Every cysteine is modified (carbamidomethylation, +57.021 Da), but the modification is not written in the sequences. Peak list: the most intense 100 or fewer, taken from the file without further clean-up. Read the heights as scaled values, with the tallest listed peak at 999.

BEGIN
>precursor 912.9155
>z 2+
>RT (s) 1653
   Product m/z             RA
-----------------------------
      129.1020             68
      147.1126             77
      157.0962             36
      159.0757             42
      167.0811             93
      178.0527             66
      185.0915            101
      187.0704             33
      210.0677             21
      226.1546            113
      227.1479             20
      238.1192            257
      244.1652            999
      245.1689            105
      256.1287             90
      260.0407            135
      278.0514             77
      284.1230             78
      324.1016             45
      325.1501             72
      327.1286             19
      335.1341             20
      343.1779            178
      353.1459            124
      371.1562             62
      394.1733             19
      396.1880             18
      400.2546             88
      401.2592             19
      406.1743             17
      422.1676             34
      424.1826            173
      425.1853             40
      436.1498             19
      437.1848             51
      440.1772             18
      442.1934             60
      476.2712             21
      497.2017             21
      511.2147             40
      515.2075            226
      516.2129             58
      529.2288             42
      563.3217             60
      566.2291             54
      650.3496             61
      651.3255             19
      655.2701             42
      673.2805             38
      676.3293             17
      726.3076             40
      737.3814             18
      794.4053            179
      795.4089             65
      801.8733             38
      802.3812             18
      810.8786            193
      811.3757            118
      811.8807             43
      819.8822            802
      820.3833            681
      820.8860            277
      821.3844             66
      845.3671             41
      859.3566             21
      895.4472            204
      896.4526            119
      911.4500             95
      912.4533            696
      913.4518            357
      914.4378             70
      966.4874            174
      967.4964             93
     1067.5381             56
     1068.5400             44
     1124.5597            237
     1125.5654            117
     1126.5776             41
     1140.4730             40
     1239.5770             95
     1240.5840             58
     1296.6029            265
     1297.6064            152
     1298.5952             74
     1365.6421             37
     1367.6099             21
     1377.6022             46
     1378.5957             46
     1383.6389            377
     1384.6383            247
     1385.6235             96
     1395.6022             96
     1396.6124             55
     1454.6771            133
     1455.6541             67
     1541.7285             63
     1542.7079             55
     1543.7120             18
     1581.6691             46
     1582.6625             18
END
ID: DAPSASGDGTATGSSYGVPK
Conf.: almost certain
Other candidates: none close
Modifications: none; Calculated mass: 1823.8174 Da; Intensity explained: 70%; Backbone bonds with an ion: 17 of 19; Source protein: (wild Malaysian banana) hypothetical protein (GSMUA_262040.1, A0A804J2S0); Measured neutral mass: 1823.816 Da; Stretches of unproven order: D1-A2, G17-V18
Marked peaks:
mz,ion
147.1126,y1
244.1652,y2
400.2546,y4
563.3217,y5
650.3496,y6
737.3814,y7
794.4053,y8
895.4472,y9
966.4874,y10
1067.5381,y11
1124.5597,y12
1239.5770,y13
1296.6029,y14
1383.6389,y15
1454.6771,y16
819.8822,y18 2+
187.0704,b2
284.1230,b3
371.1562,b4
442.1934,b5
529.2288,b6
1581.6691,b18
129.1020,y1-H2O
226.1546,y2-H2O
1365.6421,y15-H2O
810.8786,y18-H2O 2+
353.1459,b4-H2O
424.1826,b5-H2O
511.2147,b6-H2O
159.0757,a2
256.1287,a3
157.0962,int GV
167.0811,int PS-H2O
185.0915,int PS
515.2075,int PSASGD
245.1689,y2 isotope
401.2592,y4 isotope
425.1853,b5-H2O isotope
516.2129,int PSASGD isotope
795.4089,y8 isotope
811.3757,y18-H2O 2+ isotope
811.8807,y18-H2O 2+ 2nd isotope
820.3833,y18 2+ isotope
820.8860,y18 2+ 2nd isotope
821.3844,y18 2+ 3rd isotope
896.4526,y9 isotope
967.4964,y10 isotope
1068.5400,y11 isotope
1125.5654,y12 isotope
1126.5776,y12 2nd isotope
1240.5840,y13 isotope
1297.6064,y14 isotope
1384.6383,y15 isotope
1582.6625,b18 isotope

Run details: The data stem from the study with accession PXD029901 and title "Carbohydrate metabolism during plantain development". Taxonomy: Musa AAB Group. Sample conditions: material: fruit pulp; extract: phenol extraction, ammonium acetate precipitation, tryptic digest. The peptides result from digestion with trypsin. Instrument | Q Exactive.